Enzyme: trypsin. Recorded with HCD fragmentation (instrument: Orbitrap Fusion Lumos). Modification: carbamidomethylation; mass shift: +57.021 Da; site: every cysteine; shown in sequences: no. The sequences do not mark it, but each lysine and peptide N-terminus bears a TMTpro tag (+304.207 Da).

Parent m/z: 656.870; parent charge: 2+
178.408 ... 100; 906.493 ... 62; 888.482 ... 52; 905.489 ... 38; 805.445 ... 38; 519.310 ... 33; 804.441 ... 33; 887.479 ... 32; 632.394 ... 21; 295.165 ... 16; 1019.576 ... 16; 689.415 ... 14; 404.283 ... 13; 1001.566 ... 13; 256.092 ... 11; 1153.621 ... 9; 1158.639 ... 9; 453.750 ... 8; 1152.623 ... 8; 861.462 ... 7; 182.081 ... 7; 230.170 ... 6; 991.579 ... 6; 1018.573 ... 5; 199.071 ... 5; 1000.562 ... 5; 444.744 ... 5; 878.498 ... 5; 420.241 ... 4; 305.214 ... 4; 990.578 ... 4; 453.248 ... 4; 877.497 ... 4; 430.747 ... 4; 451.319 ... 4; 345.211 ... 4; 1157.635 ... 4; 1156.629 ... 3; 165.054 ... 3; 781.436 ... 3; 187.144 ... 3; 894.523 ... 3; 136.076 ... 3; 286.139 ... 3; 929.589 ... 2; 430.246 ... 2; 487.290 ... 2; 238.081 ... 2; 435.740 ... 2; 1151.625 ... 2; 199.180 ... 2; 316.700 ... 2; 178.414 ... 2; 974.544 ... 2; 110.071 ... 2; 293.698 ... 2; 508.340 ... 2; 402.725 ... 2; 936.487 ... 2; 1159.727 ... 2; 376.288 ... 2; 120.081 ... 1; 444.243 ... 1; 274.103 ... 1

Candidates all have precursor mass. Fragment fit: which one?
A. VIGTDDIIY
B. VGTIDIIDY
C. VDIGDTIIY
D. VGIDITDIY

Candidate C, VDIGDTIIY. b and y ions matched: 5 for A, 2 for B, 9 for C and 5 for D.

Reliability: very strong
Assignments: 182.081 -> y(1); 295.165 -> y(2); 404.283 -> b(1); 519.310 -> b(2); 632.394 -> b(3); 689.415 -> b(4); 804.441 -> b(5); 905.489 -> b(6); 1018.573 -> b(7); 887.479 -> b(6)-H2O; 1000.562 -> b(7)-H2O; 376.288 -> a(1); 877.497 -> a(6); 990.578 -> a(7); 256.092 -> internal GDT-H2O; 274.103 -> internal GDT; 286.139 -> internal DIG; 136.076 -> imm(Y); 305.214 -> whole tag